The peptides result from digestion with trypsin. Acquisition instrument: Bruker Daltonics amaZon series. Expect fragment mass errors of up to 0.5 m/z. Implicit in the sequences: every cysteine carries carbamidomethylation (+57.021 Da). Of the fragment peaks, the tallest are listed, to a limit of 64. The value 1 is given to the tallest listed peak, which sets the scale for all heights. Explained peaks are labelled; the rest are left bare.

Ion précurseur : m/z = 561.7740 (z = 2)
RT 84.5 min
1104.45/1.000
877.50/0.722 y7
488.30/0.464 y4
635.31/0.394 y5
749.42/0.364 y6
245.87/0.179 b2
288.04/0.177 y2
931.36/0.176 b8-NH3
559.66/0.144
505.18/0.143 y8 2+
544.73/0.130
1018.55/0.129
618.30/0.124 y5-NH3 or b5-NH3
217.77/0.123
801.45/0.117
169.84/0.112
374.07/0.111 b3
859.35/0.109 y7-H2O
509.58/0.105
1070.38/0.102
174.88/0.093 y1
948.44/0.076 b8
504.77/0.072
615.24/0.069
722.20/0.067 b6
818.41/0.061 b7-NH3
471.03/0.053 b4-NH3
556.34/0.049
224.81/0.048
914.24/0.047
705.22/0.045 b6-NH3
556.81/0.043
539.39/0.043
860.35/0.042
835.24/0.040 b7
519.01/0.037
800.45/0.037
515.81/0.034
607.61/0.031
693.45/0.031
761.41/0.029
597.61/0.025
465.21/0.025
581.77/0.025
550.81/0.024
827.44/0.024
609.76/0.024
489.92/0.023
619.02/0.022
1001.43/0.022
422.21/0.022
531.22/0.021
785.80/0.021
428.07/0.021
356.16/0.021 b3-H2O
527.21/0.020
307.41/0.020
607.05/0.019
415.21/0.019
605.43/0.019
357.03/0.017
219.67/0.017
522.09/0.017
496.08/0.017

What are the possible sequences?
NMQNFSLLR
How sure: 0.99

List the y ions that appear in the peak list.
y1, y2, y4, y5, y6, y7 and y8.

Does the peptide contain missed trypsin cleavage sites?
Missed sites: 0.

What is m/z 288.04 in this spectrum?
For m/z 288.04, the assignment is y2: the last 2 residues (LR), charge 1+.

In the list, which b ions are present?
b2, b3, b6, b7 and b8.